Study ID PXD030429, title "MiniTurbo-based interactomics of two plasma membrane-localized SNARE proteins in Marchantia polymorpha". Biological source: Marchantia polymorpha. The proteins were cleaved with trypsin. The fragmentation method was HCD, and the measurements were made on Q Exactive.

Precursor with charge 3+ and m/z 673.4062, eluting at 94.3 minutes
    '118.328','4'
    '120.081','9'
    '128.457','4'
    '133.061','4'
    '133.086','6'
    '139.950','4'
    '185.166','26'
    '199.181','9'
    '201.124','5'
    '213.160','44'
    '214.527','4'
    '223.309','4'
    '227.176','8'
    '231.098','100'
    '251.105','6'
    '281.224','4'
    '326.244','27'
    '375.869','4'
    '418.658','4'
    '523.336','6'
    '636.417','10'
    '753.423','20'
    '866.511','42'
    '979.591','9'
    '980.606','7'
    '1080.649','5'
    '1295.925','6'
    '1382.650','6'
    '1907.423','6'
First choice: VLLLGSLNQTIIGRPIVPD, good, 90%
Mods: none | Calculated monoisotopic mass: 2017.1936 Da | Precursor mass error: +1.6 ppm | Intensity explained: 75% | Cleavages seen: 7 of 18 | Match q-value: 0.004 | Source protein: Large ribosomal subunit protein bL21m (AXG93_3410s1090, A0A176W7F7) | Position in protein: 180-198 | Taxon: Marchantia polymorpha | Observed mass: 2017.197 Da | Stretches of unproven order: V1-L2, L4-Q9, G13-V17, P18-D19
Peaks accounted for: 231.098 [y2] | 213.160 [b2] | 866.511 [y8] | 326.244 [b3] | 185.166 [a2] | 753.423 [y7] | 979.591 [y9] | 199.181 [internal LL-CO] | 227.176 [internal LL] | 1080.649 [y10] | 201.124 [internal SL]